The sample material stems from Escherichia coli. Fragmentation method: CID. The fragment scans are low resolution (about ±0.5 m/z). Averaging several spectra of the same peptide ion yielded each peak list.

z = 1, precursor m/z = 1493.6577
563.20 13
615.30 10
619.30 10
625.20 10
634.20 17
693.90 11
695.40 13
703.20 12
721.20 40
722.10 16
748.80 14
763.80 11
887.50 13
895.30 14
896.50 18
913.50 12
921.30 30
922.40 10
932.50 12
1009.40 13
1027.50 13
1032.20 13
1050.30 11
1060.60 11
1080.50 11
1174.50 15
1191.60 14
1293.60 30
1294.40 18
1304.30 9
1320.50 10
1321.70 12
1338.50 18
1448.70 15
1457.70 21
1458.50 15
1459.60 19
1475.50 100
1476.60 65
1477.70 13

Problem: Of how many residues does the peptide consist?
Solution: Length: 13 residues.

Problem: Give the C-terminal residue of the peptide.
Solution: Histidine, symbol H.

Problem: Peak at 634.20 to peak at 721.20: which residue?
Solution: The gap comes to 87.00. The residue that fits is serine (S), residue mass 87.03.

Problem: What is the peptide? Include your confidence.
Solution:
1. ISNEESISAMFEH - confident

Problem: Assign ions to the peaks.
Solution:
563.20  y_4
634.20  y_5
703.20  y_6-18
721.20  y_6
722.10  y_6 13C
921.30  y_8
922.40  y_8 13C
1050.30  y_9
1293.60  y_11
1294.40  y_11 13C
1320.50  b_12-18
1338.50  b_12
1475.50  parent-18

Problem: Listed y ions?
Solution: y4, y5, y6, y8, y9 and y11.

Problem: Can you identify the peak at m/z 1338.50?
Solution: m/z 1338.50 is assigned as b_12, that is, the first 12 residues (ISNEESISAMFE), charge 1+.